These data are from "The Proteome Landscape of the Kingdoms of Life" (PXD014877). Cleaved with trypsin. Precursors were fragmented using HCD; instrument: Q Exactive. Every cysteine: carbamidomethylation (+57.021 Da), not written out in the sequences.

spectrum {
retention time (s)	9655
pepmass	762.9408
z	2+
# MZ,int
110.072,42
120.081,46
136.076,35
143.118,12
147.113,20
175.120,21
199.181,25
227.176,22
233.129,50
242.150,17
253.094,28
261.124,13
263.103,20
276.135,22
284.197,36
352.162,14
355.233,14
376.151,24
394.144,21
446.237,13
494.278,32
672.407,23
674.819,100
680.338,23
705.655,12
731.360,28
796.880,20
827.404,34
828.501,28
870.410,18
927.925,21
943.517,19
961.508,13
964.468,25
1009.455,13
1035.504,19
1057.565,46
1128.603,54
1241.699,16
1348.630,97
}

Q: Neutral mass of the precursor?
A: 1523.867 Da, obtained as 2 × (m/z − 1.00728).

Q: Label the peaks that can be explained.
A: y1 175.120, y4 446.237, y6 672.407, y8 828.501, y9 943.517, y10 1057.565, y11 1128.603, y12 1241.699, b3 284.197, a2 143.118, internal-GILA 355.233

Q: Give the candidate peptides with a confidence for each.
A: LGILANDGVLLAAER
Confidence: 99%